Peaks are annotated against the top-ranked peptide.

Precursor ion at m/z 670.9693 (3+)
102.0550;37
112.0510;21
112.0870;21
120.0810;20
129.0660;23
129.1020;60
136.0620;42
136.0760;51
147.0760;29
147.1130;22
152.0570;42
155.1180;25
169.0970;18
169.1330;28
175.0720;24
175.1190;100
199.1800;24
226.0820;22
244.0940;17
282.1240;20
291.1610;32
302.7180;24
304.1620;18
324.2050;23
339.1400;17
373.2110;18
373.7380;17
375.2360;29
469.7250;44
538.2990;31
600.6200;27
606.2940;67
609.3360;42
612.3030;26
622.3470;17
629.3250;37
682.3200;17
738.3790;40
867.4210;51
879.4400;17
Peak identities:
y1+: 175.1190
y7+: 867.4210
immonium Y: 136.0760
y5+: 609.3360
y6+: 738.3790
immonium E: 102.0550
y4+: 538.2990
a2+: 147.0760
y3+: 375.2360
b2+: 175.0720
immonium R-NH3: 112.0870
b3-H3PO4+: 244.0940
Proposed sequence: SSS(+79.97)IIRGS(+79.97)PVEEAYTVR
Confidence in the match: moderate
Lower-ranked matches: S(+79.97)SSIIRGS(+79.97)PVEEAYTVR, very weak; SS(+79.97)SIIRGS(+79.97)PVEEAYTVR, very weak
The peaks do not settle the modification site.
Protein: VOC domain-containing protein (NCU02429, Q7S3Y0); Position in protein: 440-456; Protein's organism: Neurospora crassa; Precursor neutral mass: 2009.886 Da

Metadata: This sample is of Neurospora crassa origin. Recorded for this sample: strain: FGSC 2489; genotype: wild type; medium: Vogel's salts, pre-grown on 2% sucrose; treatment: cellobiose; dose: 0.5%; time: 2 minute; extract: IMAC phosphopeptide enrichment. Protease: trypsin. The instrument in this experiment was Q Exactive.